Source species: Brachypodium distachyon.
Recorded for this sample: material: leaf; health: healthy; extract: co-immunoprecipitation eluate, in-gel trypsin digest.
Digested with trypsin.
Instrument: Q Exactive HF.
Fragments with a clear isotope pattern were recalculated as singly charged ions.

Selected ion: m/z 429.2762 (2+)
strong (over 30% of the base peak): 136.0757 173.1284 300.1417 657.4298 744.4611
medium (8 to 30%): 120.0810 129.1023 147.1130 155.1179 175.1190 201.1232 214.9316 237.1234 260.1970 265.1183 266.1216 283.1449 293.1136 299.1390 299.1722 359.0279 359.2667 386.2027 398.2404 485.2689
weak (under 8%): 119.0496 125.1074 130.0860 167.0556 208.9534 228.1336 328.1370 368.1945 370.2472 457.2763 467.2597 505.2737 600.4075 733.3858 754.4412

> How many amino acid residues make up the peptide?
9 residues in total.

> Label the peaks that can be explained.
y1: 147.11
y2: 260.20
y3: 359.27
y6: 600.41
y7: 657.43
y8: 744.46
b2: 201.12
y1-H2O: 129.10
y1-NH3: 130.09
a2: 173.13
internal-GGI: 228.13
internal-GGIA: 299.17

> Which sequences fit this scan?
LSGGIAVLK (85%); LSGGVAILK (10%)
More than one peptide fits the precursor and some of the fragments.

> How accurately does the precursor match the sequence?
The theoretical value, m/z 429.2764, yields a relative error of -0.4 ppm.